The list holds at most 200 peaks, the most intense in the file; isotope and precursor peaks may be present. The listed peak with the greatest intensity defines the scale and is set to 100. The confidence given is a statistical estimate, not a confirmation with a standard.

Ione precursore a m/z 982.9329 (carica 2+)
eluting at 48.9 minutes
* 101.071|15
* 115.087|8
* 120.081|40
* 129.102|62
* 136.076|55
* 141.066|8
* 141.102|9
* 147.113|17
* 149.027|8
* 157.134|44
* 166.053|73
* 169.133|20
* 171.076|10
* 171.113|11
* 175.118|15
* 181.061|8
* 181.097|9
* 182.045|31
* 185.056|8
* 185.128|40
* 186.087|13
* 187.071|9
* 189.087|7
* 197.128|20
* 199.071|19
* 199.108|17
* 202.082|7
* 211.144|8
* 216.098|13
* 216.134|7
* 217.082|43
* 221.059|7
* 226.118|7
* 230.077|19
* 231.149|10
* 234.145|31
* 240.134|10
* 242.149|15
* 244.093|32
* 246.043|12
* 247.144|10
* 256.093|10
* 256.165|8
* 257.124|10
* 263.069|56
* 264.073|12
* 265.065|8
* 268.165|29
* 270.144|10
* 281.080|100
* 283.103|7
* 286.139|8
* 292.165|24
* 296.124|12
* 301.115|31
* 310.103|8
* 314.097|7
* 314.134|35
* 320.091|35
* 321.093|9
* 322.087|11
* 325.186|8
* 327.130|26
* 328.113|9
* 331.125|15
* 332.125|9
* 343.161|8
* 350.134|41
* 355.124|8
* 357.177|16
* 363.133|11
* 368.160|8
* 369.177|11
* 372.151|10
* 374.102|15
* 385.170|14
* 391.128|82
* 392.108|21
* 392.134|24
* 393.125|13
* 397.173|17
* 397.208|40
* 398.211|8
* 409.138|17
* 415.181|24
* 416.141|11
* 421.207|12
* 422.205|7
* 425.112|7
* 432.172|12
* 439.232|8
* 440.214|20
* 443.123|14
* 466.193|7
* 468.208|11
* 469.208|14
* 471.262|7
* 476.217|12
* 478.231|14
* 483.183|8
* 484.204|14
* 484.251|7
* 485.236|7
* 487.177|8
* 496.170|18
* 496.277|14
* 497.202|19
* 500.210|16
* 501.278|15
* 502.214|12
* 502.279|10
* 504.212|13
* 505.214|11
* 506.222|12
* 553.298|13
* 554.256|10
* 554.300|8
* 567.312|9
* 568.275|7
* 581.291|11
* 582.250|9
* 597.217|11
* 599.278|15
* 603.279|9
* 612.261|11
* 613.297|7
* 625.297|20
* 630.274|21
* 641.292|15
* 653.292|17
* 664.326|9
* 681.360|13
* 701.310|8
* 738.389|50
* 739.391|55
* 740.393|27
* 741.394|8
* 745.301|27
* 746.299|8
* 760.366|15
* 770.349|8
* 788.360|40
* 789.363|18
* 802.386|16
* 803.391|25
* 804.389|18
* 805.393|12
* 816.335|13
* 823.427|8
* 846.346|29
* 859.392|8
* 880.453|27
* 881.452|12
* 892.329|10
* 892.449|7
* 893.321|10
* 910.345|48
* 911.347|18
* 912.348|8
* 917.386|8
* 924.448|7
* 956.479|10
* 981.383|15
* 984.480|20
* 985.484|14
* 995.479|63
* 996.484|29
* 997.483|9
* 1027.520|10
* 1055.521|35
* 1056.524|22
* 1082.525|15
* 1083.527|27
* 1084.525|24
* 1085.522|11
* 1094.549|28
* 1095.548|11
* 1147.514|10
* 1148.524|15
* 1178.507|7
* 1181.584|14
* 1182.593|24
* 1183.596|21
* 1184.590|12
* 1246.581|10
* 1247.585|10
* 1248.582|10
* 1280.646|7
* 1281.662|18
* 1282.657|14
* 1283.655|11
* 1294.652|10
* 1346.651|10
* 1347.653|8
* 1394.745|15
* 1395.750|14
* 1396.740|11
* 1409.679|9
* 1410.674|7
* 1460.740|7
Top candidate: YKEGYFPVAPTDTSQDM(ox), 99%
Formula: C87H125N19O31S | Theoretical neutral mass: 1963.8510 Da | Precursor mass error: +0.1 ppm | Explained intensity: 35% | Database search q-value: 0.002 | Measured neutral mass: 1963.851 Da | Termini: one end was not made by the enzyme | Order not fixed by the main ion series: Y1-K2, P7-A9, P10-D12
Fragment matches: 166.053 is y1, 281.080 is y2, 409.138 is y3, 496.170 is y4, 597.217 is y5, 910.345 is y8, 292.165 is b2, 421.207 is b3, 478.231 is b4, 641.292 is b5, 788.360 is b6, 1055.521 is b9, 217.082 is y2-CH4SO, 263.069 is y2-H2O, 391.128 is y3-H2O, 392.108 is y3-NH3, 432.172 is y4-CH4SO, 846.346 is y8-CH4SO, 892.329 is y8-H2O, 893.321 is y8-NH3, 917.386 is y9-CH4SO, 770.349 is b6-H2O, 568.275 is b10-NH3 2+, 613.297 is a5, 760.366 is a6, 1027.520 is a9, 268.165 is internal-PVA, 270.144 is internal-APT, 296.124 is internal-PTD-H2O, 314.134 is internal-PTD, 331.125 is internal-SQD, 332.125 is internal-EGY-H2O, 350.134 is internal-EGY, 368.160 is internal-GYF, 385.170 is internal-APTD, 415.181 is internal-PTDT, 497.202 is internal-EGYF, 502.214 is internal-PTDTS, 581.291 is internal-PVAPTD, 630.274 is internal-PTDTSQ, 101.071 is Imm-Q, 120.081 is Imm-F, 136.076 is Imm-Y, 264.073 is y2-H2O iso1, 392.134 is y3-H2O iso1, 789.363 is b6 iso1, 911.347 is y8 iso1, 912.348 is y8 iso2, 1056.524 is b9 iso1

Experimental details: Origin (species): Synechococcus elongatus PCC 7942 = FACHB-805. Experimental condition: strain: PCC 7942; material: isolated thylakoid membranes; genotype: wild type; medium: BG11; treatment: growth light (40 µmol photons m-2 s-1); time: 14 days. Enzymatic digestion was performed using trypsin. MS used: Q Exactive.